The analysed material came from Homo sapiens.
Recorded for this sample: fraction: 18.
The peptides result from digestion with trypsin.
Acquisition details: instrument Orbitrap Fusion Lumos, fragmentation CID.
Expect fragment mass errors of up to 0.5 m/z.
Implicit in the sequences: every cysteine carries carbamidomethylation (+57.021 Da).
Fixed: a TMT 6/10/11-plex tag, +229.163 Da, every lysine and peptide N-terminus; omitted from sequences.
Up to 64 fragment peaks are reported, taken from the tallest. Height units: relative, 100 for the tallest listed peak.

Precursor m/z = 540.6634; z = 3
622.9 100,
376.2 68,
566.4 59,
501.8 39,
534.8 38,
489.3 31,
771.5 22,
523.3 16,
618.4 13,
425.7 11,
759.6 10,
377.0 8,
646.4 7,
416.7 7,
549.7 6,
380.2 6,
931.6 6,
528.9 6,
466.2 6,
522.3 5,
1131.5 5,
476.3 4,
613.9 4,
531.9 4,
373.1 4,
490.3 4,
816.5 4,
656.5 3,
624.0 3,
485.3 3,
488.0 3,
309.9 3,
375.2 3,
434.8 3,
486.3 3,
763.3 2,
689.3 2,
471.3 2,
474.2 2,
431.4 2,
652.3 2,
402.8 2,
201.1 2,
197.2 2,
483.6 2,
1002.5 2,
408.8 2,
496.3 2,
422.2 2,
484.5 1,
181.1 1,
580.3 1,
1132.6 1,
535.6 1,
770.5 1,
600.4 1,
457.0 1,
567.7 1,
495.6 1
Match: AVFVLGDAELK
Conf.: 0.99
Calculated mass: 1618.9700 Da; Matched intensity: 76%; Bonds covered: 7 of 10; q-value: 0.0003; Protein match: Mediator of RNA polymerase II transcription subunit 12 (MED12, Q93074); Position in protein: 1226-1236; Precursor neutral mass: 1618.968 Da
Fragment ions: b10 2+ 622.9, y1 376.2, b9 2+ 566.4, b8 2+ 501.8, precursor-H2O 3+ 534.8, y2 489.3, y3 618.4, b5 759.6, y1 M+1 377.0, b4 646.4, b5 2+ 380.2, b7 931.6, b7 2+ 466.2, b9 1131.5, b10-H2O 2+ 613.9, y2 M+1 490.3, b6 816.5, y7 2+ 488.0, y3 2+ 309.9, y4 689.3, y2-H2O 471.3, b8 1002.5, b9 M+1 1132.6